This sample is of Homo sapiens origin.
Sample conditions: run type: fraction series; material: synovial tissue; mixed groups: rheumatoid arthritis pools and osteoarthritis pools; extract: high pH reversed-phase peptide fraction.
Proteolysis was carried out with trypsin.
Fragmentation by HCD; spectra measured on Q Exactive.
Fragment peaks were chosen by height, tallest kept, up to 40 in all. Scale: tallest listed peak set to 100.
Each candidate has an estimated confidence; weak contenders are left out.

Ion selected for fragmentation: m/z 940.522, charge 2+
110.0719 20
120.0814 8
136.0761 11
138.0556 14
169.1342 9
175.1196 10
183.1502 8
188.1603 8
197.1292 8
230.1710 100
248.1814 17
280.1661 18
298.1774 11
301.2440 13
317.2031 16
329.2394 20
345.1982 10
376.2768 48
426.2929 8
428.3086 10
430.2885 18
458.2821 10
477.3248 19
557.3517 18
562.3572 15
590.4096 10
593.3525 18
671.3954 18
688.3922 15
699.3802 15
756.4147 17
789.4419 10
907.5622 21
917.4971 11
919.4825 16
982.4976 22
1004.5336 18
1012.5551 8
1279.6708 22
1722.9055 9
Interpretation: [TMT6plex]-VVQDAQTFAEWK[TMT6plex] [90%]
Molecular formula: C81[13C]8H136N18[15N]2O24
Monoisotopic mass: 1879.0245 Da
Explained intensity: 34%
Backbone bonds with an ion: 5 of 11
Taxon: Homo sapiens
Observed mass: 1879.029 Da
Peaks accounted for:
110.0719 20 <none>
120.0814 8 <imm. F>
136.0761 11 <none>
138.0556 14 <none>
169.1342 9 <none>
175.1196 10 <none>
183.1502 8 <none>
188.1603 8 <none>
197.1292 8 <none>
230.1710 100 <tag ion>
248.1814 17 <none>
280.1661 18 <none>
298.1774 11 <none>
301.2440 13 <a(1)>
317.2031 16 <none>
329.2394 20 <b(1)>
345.1982 10 <none>
376.2768 48 <y(1)>
426.2929 8 <none>
428.3086 10 <b(2)>
430.2885 18 <none>
458.2821 10 <none>
477.3248 19 <none>
557.3517 18 <none>
562.3572 15 <y(2)>
590.4096 10 <none>
593.3525 18 <none>
671.3954 18 <b(4)>
688.3922 15 <none>
699.3802 15 <none>
756.4147 17 <none>
789.4419 10 <none>
907.5622 21 <none>
917.4971 11 <none>
919.4825 16 <none>
982.4976 22 <none>
1004.5336 18 <none>
1012.5551 8 <none>
1279.6708 22 <none>
1722.9055 9 <none>